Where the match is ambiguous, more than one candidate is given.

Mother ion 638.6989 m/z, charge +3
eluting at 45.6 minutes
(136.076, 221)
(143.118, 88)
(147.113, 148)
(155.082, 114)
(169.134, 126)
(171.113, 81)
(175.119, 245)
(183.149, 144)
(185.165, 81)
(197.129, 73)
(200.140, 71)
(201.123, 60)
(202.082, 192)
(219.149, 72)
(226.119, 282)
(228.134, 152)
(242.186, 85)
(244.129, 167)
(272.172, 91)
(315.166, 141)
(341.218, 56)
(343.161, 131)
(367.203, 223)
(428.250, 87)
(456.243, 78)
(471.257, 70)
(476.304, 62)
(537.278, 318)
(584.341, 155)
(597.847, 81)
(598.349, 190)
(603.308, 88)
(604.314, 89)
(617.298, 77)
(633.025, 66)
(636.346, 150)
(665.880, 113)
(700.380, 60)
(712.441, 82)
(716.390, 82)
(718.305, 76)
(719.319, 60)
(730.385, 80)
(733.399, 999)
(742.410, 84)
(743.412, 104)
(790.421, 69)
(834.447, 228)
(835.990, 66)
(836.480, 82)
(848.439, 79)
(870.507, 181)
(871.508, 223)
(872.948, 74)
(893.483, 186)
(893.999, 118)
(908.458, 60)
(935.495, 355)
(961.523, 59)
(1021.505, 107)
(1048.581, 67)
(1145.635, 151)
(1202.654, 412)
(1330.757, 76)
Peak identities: y7 (733.40), y12 (1202.65), y9 (935.50), y5 (537.28), b2-H2O (226.12), y1 (175.12), y8 (834.45), y7(2+) (367.20), b2 (244.13), b6 (584.34), int(GVA) (228.13), y11 (1145.64), y6 (636.35), int(VGTG) (315.17), int(N(deam)GVA) (343.16), int(PV-CO) (169.13), int(GP) (155.08), y13(2+) (665.88), int(VA-CO) (143.12), int(LK) (242.19), b7 (712.44), int(VA) (171.11), y13 (1330.76), int(PV) (197.13), b5 (471.26), y10 (1048.58), precursor-NH3(3+) (633.03), y17(2+) (835.99), int(GVAL) (341.22)
Interpretation: KN(deam)GVALKGPITTPVGTGFR
Certainty: strong
Mods: deamidation on N2; Molecular formula: C86H144N24O25; Monoisotopic mass: 1913.0734 Da; Precursor mass error: +0.7 ppm; Intensity explained: 59%; Bonds covered: 12 of 18; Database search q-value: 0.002; Precursor neutral mass: 1913.075 Da; Order not shown by the fragments: K1-N2, G3-A5, G15-F18

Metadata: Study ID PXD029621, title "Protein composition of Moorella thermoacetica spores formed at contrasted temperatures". Origin (species): Moorella thermoacetica ATCC 39073. The proteins underwent trypsin digestion. Peptides were fragmented with HCD and the spectra were recorded on Exactive Plus.